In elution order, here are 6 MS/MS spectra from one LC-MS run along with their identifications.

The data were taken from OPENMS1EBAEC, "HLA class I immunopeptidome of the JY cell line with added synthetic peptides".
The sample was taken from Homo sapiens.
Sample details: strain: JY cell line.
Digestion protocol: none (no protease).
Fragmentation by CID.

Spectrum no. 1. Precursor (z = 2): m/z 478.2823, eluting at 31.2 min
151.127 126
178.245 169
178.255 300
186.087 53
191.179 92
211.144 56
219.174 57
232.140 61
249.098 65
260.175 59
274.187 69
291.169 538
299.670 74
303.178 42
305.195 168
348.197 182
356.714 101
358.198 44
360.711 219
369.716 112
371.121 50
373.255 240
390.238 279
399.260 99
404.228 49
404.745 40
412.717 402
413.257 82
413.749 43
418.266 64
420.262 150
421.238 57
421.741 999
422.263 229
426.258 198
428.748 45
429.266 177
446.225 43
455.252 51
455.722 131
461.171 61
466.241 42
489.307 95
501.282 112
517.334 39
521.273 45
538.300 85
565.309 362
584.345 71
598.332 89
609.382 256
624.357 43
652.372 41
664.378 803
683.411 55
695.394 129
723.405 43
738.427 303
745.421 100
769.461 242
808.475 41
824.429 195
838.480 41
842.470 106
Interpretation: IPNNVKTAV
Assignment confidence: 85%
Not ruled out: LPNNVKTAV (15%)
Mass alone cannot separate the I and L versions.
Matched peaks (top candidate): 421.741 y8^2, 842.470 y8, 745.421 y7, 538.300 b5, 418.266 y4, 211.144 b2, 521.273 b5-17, 838.480 b8, 517.334 y5

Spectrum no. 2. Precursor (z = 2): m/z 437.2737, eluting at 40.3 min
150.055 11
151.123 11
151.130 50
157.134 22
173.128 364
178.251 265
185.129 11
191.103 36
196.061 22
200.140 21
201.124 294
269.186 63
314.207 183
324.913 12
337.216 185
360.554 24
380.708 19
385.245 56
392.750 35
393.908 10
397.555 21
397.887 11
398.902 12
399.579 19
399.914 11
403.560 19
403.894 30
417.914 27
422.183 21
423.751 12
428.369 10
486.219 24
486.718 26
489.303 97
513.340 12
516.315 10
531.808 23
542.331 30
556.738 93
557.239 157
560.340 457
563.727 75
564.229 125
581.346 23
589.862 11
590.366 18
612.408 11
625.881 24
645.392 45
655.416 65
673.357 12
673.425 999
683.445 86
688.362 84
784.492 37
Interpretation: SLIAKVATA
Assignment confidence: 99%
Matched peaks: 673.425 y7, 560.340 y6, 173.128 a2, 201.124 b2, 337.216 y7^2, 314.207 b3, 489.303 y5, 683.445 b7, 655.416 y7-18, 385.245 b4, 784.492 b8, 191.103 y2, 392.750 b8^2, 542.331 y6-18, 157.134 int(IA-28), 200.140 int(AK), 513.340 b5, 612.408 b6, 185.129 int(IA)

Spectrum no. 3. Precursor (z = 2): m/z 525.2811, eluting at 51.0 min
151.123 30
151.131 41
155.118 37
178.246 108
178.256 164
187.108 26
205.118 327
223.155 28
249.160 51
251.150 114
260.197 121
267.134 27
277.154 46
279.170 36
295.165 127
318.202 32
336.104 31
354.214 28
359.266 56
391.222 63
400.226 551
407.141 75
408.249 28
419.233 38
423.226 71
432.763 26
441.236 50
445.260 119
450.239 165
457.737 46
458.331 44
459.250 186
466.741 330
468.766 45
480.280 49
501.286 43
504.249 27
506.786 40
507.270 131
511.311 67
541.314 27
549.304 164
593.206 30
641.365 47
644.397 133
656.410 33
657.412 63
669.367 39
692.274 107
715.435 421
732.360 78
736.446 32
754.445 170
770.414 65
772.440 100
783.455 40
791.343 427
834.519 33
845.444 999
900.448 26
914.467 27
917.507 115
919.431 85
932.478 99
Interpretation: KM(ox)VEDLISV
Assignment confidence: 99%
Matched peaks: 845.444 b7, 466.741 b8^2, 205.118 y2, 932.478 b8, 732.360 b6, 423.226 b7^2, 457.737 b8-18^2, 318.202 y3, 914.467 b8-18, 504.249 b4, 187.108 y2-18
Further peaks fit a co-eluting peptide: SPQKVTLYL (2+), giving 295.165 y2, 408.249 y3, 641.365 b6, 754.445 b7, 917.507 b8

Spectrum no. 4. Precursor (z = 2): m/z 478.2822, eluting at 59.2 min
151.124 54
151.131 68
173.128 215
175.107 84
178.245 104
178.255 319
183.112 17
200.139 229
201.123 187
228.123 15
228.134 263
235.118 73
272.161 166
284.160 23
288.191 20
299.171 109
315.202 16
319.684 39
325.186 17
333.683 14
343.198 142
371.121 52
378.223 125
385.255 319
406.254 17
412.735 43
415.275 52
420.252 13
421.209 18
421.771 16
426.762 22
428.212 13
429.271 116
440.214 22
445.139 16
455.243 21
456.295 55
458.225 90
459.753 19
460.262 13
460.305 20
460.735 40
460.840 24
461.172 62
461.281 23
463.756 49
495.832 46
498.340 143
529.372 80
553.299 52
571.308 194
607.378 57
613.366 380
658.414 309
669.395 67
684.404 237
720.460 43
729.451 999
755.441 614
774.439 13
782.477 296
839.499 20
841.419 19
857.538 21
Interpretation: SLAADIPRL
Assignment confidence: 99%
Matched peaks: 755.441 y7, 613.366 y5, 385.255 y3, 684.404 y6, 173.128 a2, 571.308 b6, 201.123 b2, 272.161 b3, 498.340 y4, 343.198 b4, 378.223 y7^2, 458.225 b5, 553.299 b6-18, 412.735 b8^2, 440.214 b5-18, 325.186 b4-18, 183.112 b2-18, 315.202 a4
Further peaks fit a co-eluting peptide: NLAEKLIGV (2+), giving 175.107 y2, 228.134 b2, 288.191 y3, 299.171 b3, 428.212 b4, 529.372 y5, 658.414 y6, 669.395 b6, 729.451 y7, 782.477 b7, 839.499 b8

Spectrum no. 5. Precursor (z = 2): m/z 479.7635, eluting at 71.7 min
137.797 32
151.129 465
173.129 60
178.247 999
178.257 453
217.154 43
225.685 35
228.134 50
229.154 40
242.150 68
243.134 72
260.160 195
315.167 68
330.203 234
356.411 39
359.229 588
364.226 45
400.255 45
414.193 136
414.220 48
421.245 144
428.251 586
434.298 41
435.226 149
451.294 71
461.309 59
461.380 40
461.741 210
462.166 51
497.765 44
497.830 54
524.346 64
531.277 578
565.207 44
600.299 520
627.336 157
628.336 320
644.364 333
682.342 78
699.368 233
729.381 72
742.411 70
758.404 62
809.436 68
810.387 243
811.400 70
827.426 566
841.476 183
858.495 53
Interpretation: SLNIGDVQL
Assignment confidence: 99%
Matched peaks: 359.229 y3, 428.251 b4, 531.277 y5, 827.426 b8, 600.299 b6, 644.364 y6, 699.368 b7, 260.160 y2, 627.336 y6-17, 682.342 b7-17, 243.134 y2-17, 242.150 y2-18, 315.167 b3, 758.404 y7, 173.129 a2, 228.134 int(LN), 400.255 a4

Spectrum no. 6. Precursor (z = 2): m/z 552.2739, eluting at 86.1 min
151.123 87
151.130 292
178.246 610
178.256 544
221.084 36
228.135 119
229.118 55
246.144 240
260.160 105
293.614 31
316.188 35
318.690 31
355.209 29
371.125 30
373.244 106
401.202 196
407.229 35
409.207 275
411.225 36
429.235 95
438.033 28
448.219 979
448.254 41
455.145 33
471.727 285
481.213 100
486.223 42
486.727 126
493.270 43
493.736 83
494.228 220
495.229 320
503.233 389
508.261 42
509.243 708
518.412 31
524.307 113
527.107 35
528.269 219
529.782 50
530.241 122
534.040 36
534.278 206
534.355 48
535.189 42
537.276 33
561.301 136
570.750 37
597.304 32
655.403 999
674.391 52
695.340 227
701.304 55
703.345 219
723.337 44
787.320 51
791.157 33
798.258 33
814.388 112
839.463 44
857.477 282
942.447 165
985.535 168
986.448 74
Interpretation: SLAEFFYQV
Assignment confidence: 90%
Matched peaks: 409.207 y3, 246.144 y2, 695.340 b6, 703.345 y5, 401.202 b4, 228.135 y2-18, 229.118 y2-17